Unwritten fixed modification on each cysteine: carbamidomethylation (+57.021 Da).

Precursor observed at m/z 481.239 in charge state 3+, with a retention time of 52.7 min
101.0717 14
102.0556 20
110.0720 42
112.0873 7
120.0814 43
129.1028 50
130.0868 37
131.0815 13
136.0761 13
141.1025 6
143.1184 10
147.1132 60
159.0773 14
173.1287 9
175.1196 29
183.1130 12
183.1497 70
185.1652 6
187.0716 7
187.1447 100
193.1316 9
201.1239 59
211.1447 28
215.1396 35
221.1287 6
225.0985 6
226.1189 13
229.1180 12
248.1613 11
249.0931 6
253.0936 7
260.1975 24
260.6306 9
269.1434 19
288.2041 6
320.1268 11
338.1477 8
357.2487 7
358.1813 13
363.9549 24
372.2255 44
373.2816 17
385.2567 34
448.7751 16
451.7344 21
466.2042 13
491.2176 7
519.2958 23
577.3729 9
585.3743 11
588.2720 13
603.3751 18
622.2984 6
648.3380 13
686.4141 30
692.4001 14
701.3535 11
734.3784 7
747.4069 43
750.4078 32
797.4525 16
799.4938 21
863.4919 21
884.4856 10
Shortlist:
1. ASFDHSPDSLPLR	99%
PTMs: none | Formula: C63H96N18O21 | Calculated monoisotopic mass: 1440.6997 Da | Intensity explained: 18% | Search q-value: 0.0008 | Protein match: Lysine-specific histone demethylase 2 (KDM1B, Q8NB78) | Position in protein: 12-24 | Organism: Homo sapiens | Residues whose order the peaks leave open: A1-S2, F3-H5, P7-D8, S9-L10
What each peak is: immonium H = 110.0720, immonium R-NH3 = 112.0873, immonium F = 120.0814, a2 = 131.0815, b2 = 159.0773, y1 = 175.1196, y3²⁺ = 193.1316, y2 = 288.2041, y3 = 385.2567, y5 = 585.3743, y7 = 797.4525, y8 = 884.4856

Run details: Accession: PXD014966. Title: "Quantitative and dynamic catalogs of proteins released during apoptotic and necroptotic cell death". Sample: Homo sapiens. Urea denaturation and sonication, DTT reduction, iodoacetamide alkylation, LysC/trypsin overnight digestion, C18 StageTip cleanup; label-free LC-MS/MS on Orbitrap instruments. Digest: trypsin. Fragmentation technique: HCD.